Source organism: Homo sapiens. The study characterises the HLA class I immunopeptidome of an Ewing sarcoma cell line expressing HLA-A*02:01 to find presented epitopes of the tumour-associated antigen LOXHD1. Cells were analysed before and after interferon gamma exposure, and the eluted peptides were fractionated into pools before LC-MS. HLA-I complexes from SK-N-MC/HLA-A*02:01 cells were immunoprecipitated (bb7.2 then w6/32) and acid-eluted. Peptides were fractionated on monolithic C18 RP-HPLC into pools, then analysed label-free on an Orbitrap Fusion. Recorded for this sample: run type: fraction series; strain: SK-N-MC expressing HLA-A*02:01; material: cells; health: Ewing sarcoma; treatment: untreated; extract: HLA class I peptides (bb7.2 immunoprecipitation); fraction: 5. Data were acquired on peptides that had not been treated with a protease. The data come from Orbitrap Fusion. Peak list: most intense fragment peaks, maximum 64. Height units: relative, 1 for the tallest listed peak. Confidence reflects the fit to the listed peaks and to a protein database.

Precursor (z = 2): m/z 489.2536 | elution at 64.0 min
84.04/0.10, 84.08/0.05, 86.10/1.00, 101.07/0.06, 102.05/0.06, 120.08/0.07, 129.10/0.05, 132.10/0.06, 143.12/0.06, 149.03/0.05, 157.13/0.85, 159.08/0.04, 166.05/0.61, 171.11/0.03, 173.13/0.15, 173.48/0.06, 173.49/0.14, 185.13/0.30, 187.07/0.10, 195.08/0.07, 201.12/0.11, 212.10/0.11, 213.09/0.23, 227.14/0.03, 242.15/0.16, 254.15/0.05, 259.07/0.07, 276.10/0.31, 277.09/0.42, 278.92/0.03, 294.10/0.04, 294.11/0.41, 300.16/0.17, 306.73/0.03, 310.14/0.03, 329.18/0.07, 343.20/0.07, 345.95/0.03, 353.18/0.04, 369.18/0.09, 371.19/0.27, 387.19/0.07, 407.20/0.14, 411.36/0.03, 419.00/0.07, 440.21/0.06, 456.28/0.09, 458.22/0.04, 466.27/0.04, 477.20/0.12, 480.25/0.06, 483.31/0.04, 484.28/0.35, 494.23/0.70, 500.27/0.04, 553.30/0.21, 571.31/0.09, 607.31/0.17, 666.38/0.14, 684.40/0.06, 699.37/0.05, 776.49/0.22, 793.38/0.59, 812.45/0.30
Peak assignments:
  166.05 y1 +M[Oxidation]
  294.11 y2 +Q
  407.20 y3 +I
  494.23 y4 +S
  607.31 y5 +I
  793.38 y7 +GE
  185.13 b2 +AI
  242.15 b3 +G
  371.19 b4 +E
  484.28 b5 +I
  571.31 b6 +S
  684.40 b7 +I
  812.45 b8 +Q
  276.10 y2-18
  277.09 y2-17
  477.20 y4-17
  353.18 b4-18
  466.27 b5-18
  553.30 b6-18
  666.38 b7-18
  157.13 a2
  343.20 a4
  456.28 a5
  480.25 parent-18^2
  143.12 IG-28 internal
  159.08 GE-28 internal
  171.11 IG internal
  173.13 IS-28 internal
  187.07 GE internal
  201.12 IS internal
  300.16 IGE internal
  329.18 SIQ internal
  387.19 GEIS internal
  84.04 Imm-E-18
  86.10 Imm-L/I
  101.07 Imm-Q
  102.05 Imm-E
Candidate: AIGEISIQM[Oxidation] [0.99]
Modified residues: oxidation on M9 | Chemical formula: C41H72N10O15S | Monoisotopic mass: 976.4899 Da | Error: +2.8 ppm | Matched intensity: 82% | Backbone bonds with an ion: 7 of 8 | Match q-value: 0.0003 | Protein: Transportin-1 (TNPO1, Q92973) | Residues: 739-747 | Observed mass: 976.493 Da | Order taken from the database: A1-I2